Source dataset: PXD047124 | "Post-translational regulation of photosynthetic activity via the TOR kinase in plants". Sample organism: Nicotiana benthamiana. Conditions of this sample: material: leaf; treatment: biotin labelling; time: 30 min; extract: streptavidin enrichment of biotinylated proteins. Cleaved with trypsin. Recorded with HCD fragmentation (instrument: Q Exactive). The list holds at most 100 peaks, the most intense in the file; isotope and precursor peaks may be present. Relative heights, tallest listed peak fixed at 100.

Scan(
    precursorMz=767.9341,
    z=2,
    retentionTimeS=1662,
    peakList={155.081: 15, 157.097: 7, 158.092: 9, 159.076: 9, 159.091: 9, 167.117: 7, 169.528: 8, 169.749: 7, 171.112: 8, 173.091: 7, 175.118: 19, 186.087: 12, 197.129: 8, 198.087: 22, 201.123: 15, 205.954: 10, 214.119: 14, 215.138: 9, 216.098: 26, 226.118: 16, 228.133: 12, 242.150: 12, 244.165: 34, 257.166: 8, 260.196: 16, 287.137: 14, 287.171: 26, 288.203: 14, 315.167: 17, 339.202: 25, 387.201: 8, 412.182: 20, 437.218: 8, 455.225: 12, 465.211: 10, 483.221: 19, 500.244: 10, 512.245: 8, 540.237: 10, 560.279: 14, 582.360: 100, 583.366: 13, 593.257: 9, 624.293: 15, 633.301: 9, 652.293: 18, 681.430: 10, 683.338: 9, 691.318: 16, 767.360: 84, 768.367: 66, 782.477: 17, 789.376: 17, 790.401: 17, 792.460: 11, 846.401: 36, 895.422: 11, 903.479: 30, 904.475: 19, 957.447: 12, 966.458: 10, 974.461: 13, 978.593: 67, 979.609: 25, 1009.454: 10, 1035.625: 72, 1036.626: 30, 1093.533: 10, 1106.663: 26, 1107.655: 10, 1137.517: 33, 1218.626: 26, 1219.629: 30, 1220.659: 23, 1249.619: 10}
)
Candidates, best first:
  GGVTNAGPVTVPQLPK - 99%
Modifications: none; Explained intensity: 37%; Bonds covered: 9 of 15; Order taken from the database: G1-V3, P8-V9, P12-L14, P15-K16
Matched peaks: b3 = 214.12, int. AGP = 226.12, y2 = 244.17, int. TNA = 287.14, a4 = 287.17, b4 = 315.17, int. PQL = 339.20, b5-NH3 = 412.18, b6-NH3 = 483.22, b6 = 500.24, b7-NH3 = 540.24, y5 = 582.36, y5 13C = 583.37, y6 = 681.43, y7 = 782.48, y9 = 978.59, y10 = 1035.63, y10 13C = 1036.63, y11 = 1106.66